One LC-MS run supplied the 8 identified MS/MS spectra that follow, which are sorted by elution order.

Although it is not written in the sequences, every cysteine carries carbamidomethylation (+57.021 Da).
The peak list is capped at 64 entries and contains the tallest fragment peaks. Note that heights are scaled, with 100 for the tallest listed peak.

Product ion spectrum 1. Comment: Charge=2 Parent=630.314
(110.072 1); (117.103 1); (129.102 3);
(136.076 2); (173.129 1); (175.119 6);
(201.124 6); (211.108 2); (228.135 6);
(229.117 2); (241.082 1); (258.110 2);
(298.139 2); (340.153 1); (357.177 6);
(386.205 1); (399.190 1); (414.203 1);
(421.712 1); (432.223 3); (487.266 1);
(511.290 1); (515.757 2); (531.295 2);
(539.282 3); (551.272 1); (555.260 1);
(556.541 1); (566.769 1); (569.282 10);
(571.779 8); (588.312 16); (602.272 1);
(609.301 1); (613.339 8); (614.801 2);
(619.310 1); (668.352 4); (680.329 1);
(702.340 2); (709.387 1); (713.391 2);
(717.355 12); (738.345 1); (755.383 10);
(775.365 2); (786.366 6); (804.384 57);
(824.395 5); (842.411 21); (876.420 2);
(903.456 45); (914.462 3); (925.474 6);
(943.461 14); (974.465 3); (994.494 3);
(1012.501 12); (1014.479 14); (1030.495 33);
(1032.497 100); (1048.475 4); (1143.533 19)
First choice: VQEVSEGNLER
Assignment confidence: 0.99
Modified residues: none | Monoisotopic mass: 1258.6153 Da | Intensity explained: 63% | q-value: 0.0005
Annotated peaks:
(110.072 1) (?); (117.103 1) (?); (129.102 3) (?);
(136.076 2) (?); (173.129 1) (?); (175.119 6) (y(1));
(201.124 6) (int EV-CO); (211.108 2) (b(2)-NH3); (228.135 6) (b(2));
(229.117 2) (int EV); (241.082 1) (?); (258.110 2) (int QE);
(298.139 2) (?); (340.153 1) (b(3)-NH3); (357.177 6) (b(3));
(386.205 1) (?); (399.190 1) (?); (414.203 1) (?);
(421.712 1) (?); (432.223 3) (?); (487.266 1) (?);
(511.290 1) (?); (515.757 2) (?); (531.295 2) (y(4));
(539.282 3) (?); (551.272 1) (?); (555.260 1) (?);
(556.541 1) (?); (566.769 1) (?); (569.282 10) (?);
(571.779 8) (y(10)-H2O^2+); (588.312 16) (y(5)); (602.272 1) (?);
(609.301 1) (?); (613.339 8) (?); (614.801 2) (?);
(619.310 1) (?); (668.352 4) (?); (680.329 1) (?);
(702.340 2) (?); (709.387 1) (?); (713.391 2) (?);
(717.355 12) (y(6)); (738.345 1) (?); (755.383 10) (?);
(775.365 2) (?); (786.366 6) (y(7)-H2O); (804.384 57) (y(7));
(824.395 5) (?); (842.411 21) (?); (876.420 2) (?);
(903.456 45) (y(8)); (914.462 3) (?); (925.474 6) (?);
(943.461 14) (?); (974.465 3) (?); (994.494 3) (?);
(1012.501 12) (?); (1014.479 14) (y(9)-H2O); (1030.495 33) (?);
(1032.497 100) (y(9)); (1048.475 4) (?); (1143.533 19) (y(10)-NH3)

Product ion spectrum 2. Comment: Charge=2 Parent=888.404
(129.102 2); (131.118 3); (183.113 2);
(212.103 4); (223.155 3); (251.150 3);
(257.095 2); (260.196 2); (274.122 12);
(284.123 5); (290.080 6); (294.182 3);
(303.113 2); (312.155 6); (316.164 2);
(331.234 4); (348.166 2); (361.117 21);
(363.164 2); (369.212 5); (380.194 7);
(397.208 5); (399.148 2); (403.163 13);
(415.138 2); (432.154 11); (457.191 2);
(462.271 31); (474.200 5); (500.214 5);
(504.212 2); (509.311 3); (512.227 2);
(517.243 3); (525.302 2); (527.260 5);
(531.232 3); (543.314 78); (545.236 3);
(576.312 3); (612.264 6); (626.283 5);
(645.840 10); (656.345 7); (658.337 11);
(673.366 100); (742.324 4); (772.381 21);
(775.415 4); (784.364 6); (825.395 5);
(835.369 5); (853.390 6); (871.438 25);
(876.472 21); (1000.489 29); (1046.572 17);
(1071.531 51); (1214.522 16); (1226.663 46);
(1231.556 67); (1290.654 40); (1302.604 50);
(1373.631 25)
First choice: LCEAACAEVNDPDAIK
Assignment confidence: 0.99
Modified residues: only the fixed ones | Monoisotopic mass: 1774.7866 Da | Intensity explained: 55% | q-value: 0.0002
Annotated peaks:
(129.102 2) (y(1)-H2O); (131.118 3) (?); (183.113 2) (?);
(212.103 4) (?); (223.155 3) (?); (251.150 3) (?);
(257.095 2) (?); (260.196 2) (y(2)); (274.122 12) (b(2));
(284.123 5) (int PDA); (290.080 6) (int CE); (294.182 3) (?);
(303.113 2) (int AAC); (312.155 6) (?); (316.164 2) (?);
(331.234 4) (y(3)); (348.166 2) (?); (361.117 21) (int CEA);
(363.164 2) (?); (369.212 5) (?); (380.194 7) (?);
(397.208 5) (int PDAI); (399.148 2) (int DPDA); (403.163 13) (b(3));
(415.138 2) (?); (432.154 11) (int CEAA); (457.191 2) (?);
(462.271 31) (?); (474.200 5) (b(4)); (500.214 5) (?);
(504.212 2) (?); (509.311 3) (?); (512.227 2) (?);
(517.243 3) (a(5)); (525.302 2) (y(5)-H2O); (527.260 5) (y(10)-H2O^2+);
(531.232 3) (?); (543.314 78) (y(5)); (545.236 3) (b(5));
(576.312 3) (?); (612.264 6) (?); (626.283 5) (?);
(645.840 10) (?); (656.345 7) (?); (658.337 11) (y(6));
(673.366 100) (?); (742.324 4) (?); (772.381 21) (y(7));
(775.415 4) (?); (784.364 6) (?); (825.395 5) (?);
(835.369 5) (?); (853.390 6) (?); (871.438 25) (y(8));
(876.472 21) (?); (1000.489 29) (y(9)); (1046.572 17) (?);
(1071.531 51) (y(10)); (1214.522 16) (y(11)-NH3); (1226.663 46) (?);
(1231.556 67) (y(11)); (1290.654 40) (?); (1302.604 50) (y(12));
(1373.631 25) (y(13))

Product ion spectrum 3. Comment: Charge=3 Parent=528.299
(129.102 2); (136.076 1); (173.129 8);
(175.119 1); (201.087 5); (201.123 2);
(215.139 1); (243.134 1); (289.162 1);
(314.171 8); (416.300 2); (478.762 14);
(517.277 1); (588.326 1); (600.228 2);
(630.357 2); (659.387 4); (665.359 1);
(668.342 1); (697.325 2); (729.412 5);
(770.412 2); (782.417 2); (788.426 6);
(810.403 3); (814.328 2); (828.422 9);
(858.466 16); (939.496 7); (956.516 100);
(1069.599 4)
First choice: TVAELIPAEQDRLK
Assignment confidence: 0.90
Modified residues: none | Monoisotopic mass: 1581.8726 Da | Intensity explained: 77% | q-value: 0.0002
Annotated peaks:
(129.102 2) (y(1)-H2O); (136.076 1) (?); (173.129 8) (a(2));
(175.119 1) (?); (201.087 5) (int AE); (201.123 2) (b(2));
(215.139 1) (int EL-CO); (243.134 1) (int EL); (289.162 1) (?);
(314.171 8) (int AEL); (416.300 2) (y(3)); (478.762 14) (y(8)^2+);
(517.277 1) (?); (588.326 1) (?); (600.228 2) (?);
(630.357 2) (?); (659.387 4) (y(5)); (665.359 1) (?);
(668.342 1) (?); (697.325 2) (int PAEQDR); (729.412 5) (?);
(770.412 2) (y(6)-H2O); (782.417 2) (?); (788.426 6) (y(6));
(810.403 3) (?); (814.328 2) (?); (828.422 9) (?);
(858.466 16) (?); (939.496 7) (y(8)-NH3); (956.516 100) (y(8));
(1069.599 4) (y(9))

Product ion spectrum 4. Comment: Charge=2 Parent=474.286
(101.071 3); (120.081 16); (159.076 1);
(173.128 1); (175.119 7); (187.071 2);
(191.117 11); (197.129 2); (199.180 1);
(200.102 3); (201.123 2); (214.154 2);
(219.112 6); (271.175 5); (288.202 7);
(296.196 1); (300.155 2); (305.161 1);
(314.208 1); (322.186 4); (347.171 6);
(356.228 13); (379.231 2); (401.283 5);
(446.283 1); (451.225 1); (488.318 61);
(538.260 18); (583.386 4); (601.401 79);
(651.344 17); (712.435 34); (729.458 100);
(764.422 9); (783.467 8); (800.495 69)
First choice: FAQISIIR
Assignment confidence: 0.99
Modified residues: none | Monoisotopic mass: 946.5600 Da | Intensity explained: 88% | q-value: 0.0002
Annotated peaks:
(101.071 3) (immonium Q); (120.081 16) (immonium F); (159.076 1) (?);
(173.128 1) (int IS-CO); (175.119 7) (y(1)); (187.071 2) (?);
(191.117 11) (a(2)); (197.129 2) (?); (199.180 1) (?);
(200.102 3) (int AQ); (201.123 2) (int IS); (214.154 2) (?);
(219.112 6) (b(2)); (271.175 5) (y(2)-NH3); (288.202 7) (y(2));
(296.196 1) (int ISI-H2O); (300.155 2) (?); (305.161 1) (?);
(314.208 1) (int ISI); (322.186 4) (?); (347.171 6) (b(3));
(356.228 13) (y(6)-H2O^2+); (379.231 2) (?); (401.283 5) (y(3));
(446.283 1) (?); (451.225 1) (?); (488.318 61) (y(4));
(538.260 18) (?); (583.386 4) (y(5)-H2O); (601.401 79) (y(5));
(651.344 17) (?); (712.435 34) (y(6)-NH3); (729.458 100) (y(6));
(764.422 9) (?); (783.467 8) (y(7)-NH3); (800.495 69) (y(7))

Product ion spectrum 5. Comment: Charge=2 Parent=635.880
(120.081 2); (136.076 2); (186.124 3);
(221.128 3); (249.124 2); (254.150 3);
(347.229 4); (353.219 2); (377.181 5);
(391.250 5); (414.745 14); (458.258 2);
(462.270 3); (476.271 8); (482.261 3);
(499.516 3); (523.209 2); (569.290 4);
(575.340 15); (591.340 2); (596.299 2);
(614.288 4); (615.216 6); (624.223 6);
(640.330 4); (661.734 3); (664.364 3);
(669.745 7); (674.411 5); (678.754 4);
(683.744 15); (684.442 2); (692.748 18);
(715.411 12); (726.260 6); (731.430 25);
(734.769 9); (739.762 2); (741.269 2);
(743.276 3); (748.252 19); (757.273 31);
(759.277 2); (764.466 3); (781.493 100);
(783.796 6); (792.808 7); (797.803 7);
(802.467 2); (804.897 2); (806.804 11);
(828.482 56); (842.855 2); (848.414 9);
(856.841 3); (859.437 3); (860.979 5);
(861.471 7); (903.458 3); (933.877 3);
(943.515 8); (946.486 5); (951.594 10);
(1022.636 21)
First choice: TFAGIPPSIIVR
Assignment confidence: 0.90
Modified residues: none | Monoisotopic mass: 1269.7445 Da | Intensity explained: 28% | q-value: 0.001
Annotated peaks:
(120.081 2) (immonium F); (136.076 2) (?); (186.124 3) (?);
(221.128 3) (a(2)); (249.124 2) (b(2)); (254.150 3) (?);
(347.229 4) (?); (353.219 2) (?); (377.181 5) (b(4));
(391.250 5) (y(7)^2+); (414.745 14) (?); (458.258 2) (?);
(462.270 3) (?); (476.271 8) (?); (482.261 3) (?);
(499.516 3) (?); (523.209 2) (?); (569.290 4) (?);
(575.340 15) (?); (591.340 2) (?); (596.299 2) (?);
(614.288 4) (?); (615.216 6) (?); (624.223 6) (?);
(640.330 4) (?); (661.734 3) (?); (664.364 3) (?);
(669.745 7) (?); (674.411 5) (?); (678.754 4) (?);
(683.744 15) (?); (684.442 2) (y(6)); (692.748 18) (?);
(715.411 12) (?); (726.260 6) (?); (731.430 25) (?);
(734.769 9) (?); (739.762 2) (?); (741.269 2) (?);
(743.276 3) (?); (748.252 19) (?); (757.273 31) (?);
(759.277 2) (?); (764.466 3) (y(7)-NH3); (781.493 100) (y(7));
(783.796 6) (?); (792.808 7) (?); (797.803 7) (?);
(802.467 2) (?); (804.897 2) (?); (806.804 11) (?);
(828.482 56) (?); (842.855 2) (?); (848.414 9) (?);
(856.841 3) (?); (859.437 3) (?); (860.979 5) (?);
(861.471 7) (?); (903.458 3) (?); (933.877 3) (?);
(943.515 8) (?); (946.486 5) (?); (951.594 10) (y(9));
(1022.636 21) (y(10))

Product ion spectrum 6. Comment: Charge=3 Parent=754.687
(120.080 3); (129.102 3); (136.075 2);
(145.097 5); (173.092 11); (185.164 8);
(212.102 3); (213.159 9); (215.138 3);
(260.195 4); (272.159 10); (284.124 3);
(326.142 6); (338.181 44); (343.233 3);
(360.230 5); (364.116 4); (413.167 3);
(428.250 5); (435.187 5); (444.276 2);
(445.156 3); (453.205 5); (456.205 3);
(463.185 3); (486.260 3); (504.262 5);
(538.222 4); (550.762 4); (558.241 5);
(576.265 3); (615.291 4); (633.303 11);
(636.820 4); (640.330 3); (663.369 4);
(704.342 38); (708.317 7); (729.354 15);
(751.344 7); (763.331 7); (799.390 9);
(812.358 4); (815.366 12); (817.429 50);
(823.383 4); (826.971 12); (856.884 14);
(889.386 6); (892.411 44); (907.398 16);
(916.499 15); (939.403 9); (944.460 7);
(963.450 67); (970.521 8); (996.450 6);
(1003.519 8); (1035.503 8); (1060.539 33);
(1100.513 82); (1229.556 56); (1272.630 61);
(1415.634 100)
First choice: TAVLTM[Oxidation]DVWEHAYYIDYR
Assignment confidence: 0.99
Modified residues: oxidation on M6 | Monoisotopic mass: 2261.0463 Da | Intensity explained: 55% | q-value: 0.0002
Annotated peaks:
(120.080 3) (?); (129.102 3) (?); (136.075 2) (immonium Y);
(145.097 5) (a(2)); (173.092 11) (b(2)); (185.164 8) (int VL-CO);
(212.102 3) (?); (213.159 9) (int VL); (215.138 3) (int LT);
(260.195 4) (?); (272.159 10) (b(3)); (284.124 3) (?);
(326.142 6) (?); (338.181 44) (y(2)); (343.233 3) (?);
(360.230 5) (?); (364.116 4) (int TM[Oxidation]D); (413.167 3) (?);
(428.250 5) (?); (435.187 5) (?); (444.276 2) (?);
(445.156 3) (?); (453.205 5) (y(3)); (456.205 3) (?);
(463.185 3) (int TM[Oxidation]DV); (486.260 3) (?); (504.262 5) (?);
(538.222 4) (?); (550.762 4) (y(8)^2+); (558.241 5) (?);
(576.265 3) (?); (615.291 4) (?); (633.303 11) (?);
(636.820 4) (?); (640.330 3) (?); (663.369 4) (?);
(704.342 38) (?); (708.317 7) (y(10)^2+); (729.354 15) (y(5));
(751.344 7) (?); (763.331 7) (?); (799.390 9) (?);
(812.358 4) (?); (815.366 12) (y(12)^2+); (817.429 50) (?);
(823.383 4) (?); (826.971 12) (?); (856.884 14) (?);
(889.386 6) (?); (892.411 44) (y(6)); (907.398 16) (?);
(916.499 15) (?); (939.403 9) (y(14)^2+); (944.460 7) (?);
(963.450 67) (y(7)); (970.521 8) (?); (996.450 6) (?);
(1003.519 8) (?); (1035.503 8) (?); (1060.539 33) (?);
(1100.513 82) (y(8)); (1229.556 56) (y(9)); (1272.630 61) (?);
(1415.634 100) (y(10))

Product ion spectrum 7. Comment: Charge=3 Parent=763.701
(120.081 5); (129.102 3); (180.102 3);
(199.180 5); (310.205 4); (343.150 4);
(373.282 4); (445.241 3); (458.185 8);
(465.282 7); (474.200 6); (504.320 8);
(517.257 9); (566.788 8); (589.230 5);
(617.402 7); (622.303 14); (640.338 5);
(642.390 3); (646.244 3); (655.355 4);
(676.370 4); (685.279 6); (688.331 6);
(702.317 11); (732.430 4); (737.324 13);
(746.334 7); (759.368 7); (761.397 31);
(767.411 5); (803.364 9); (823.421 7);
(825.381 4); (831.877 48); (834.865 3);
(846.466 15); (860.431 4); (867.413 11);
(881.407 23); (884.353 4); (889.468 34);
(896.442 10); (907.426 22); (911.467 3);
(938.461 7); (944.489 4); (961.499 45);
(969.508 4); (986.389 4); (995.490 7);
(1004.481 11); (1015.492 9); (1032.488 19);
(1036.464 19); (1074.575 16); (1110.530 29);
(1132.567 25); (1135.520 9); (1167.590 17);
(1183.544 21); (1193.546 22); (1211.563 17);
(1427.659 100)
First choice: IM[Oxidation]ADSSLKPFFEGIDMSTQR
Assignment confidence: 0.90
Modified residues: oxidation on M2 | Monoisotopic mass: 2288.0817 Da | Intensity explained: 25% | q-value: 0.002
Annotated peaks:
(120.081 5) (immonium F); (129.102 3) (?); (180.102 3) (?);
(199.180 5) (?); (310.205 4) (?); (343.150 4) (?);
(373.282 4) (?); (445.241 3) (?); (458.185 8) (?);
(465.282 7) (?); (474.200 6) (?); (504.320 8) (?);
(517.257 9) (?); (566.788 8) (?); (589.230 5) (?);
(617.402 7) (?); (622.303 14) (y(5)); (640.338 5) (?);
(642.390 3) (?); (646.244 3) (?); (655.355 4) (?);
(676.370 4) (?); (685.279 6) (?); (688.331 6) (?);
(702.317 11) (?); (732.430 4) (?); (737.324 13) (y(6));
(746.334 7) (?); (759.368 7) (?); (761.397 31) (?);
(767.411 5) (?); (803.364 9) (?); (823.421 7) (?);
(825.381 4) (b(15)-H2O^2+); (831.877 48) (?); (834.865 3) (?);
(846.466 15) (?); (860.431 4) (?); (867.413 11) (?);
(881.407 23) (?); (884.353 4) (?); (889.468 34) (?);
(896.442 10) (?); (907.426 22) (y(8)); (911.467 3) (?);
(938.461 7) (?); (944.489 4) (?); (961.499 45) (?);
(969.508 4) (?); (986.389 4) (?); (995.490 7) (?);
(1004.481 11) (?); (1015.492 9) (?); (1032.488 19) (?);
(1036.464 19) (y(9)); (1074.575 16) (?); (1110.530 29) (?);
(1132.567 25) (?); (1135.520 9) (?); (1167.590 17) (?);
(1183.544 21) (y(10)); (1193.546 22) (?); (1211.563 17) (?);
(1427.659 100) (y(12))

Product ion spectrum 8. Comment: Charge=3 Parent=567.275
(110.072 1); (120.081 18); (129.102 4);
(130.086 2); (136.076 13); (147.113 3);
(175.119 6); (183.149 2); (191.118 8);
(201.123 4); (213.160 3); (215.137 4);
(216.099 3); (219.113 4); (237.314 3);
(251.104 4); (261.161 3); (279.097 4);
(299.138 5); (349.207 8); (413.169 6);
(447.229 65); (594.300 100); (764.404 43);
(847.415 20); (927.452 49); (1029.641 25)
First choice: AFLDYYYGLFGTNR
Assignment confidence: 0.90
Modified residues: none | Monoisotopic mass: 1698.8042 Da | Intensity explained: 51% | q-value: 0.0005
Annotated peaks:
(110.072 1) (?); (120.081 18) (immonium F); (129.102 4) (?);
(130.086 2) (?); (136.076 13) (immonium Y); (147.113 3) (?);
(175.119 6) (y(1)); (183.149 2) (?); (191.118 8) (a(2));
(201.123 4) (?); (213.160 3) (?); (215.137 4) (?);
(216.099 3) (int TN); (219.113 4) (b(2)); (237.314 3) (?);
(251.104 4) (int DY-CO); (261.161 3) (int FL); (279.097 4) (int DY);
(299.138 5) (?); (349.207 8) (?); (413.169 6) (?);
(447.229 65) (?); (594.300 100) (y(5)); (764.404 43) (y(7));
(847.415 20) (?); (927.452 49) (?); (1029.641 25) (?)

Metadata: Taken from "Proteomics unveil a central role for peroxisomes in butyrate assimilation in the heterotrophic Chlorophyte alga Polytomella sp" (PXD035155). The analysed material came from Polytomella sp. SAG 198.80. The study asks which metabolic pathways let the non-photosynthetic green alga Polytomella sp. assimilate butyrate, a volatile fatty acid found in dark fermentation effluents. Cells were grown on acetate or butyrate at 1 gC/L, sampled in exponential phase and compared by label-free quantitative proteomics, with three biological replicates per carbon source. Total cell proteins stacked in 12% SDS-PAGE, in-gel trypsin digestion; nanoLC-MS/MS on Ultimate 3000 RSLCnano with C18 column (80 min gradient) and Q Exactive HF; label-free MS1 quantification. Sample conditions: strain: SAG 198.80; material: cells; medium: HBP medium with butyrate (1 gC/L); time: exponential growth phase. The protein sample was treated with trypsin for digestion. The measurements were made on Q Exactive HF.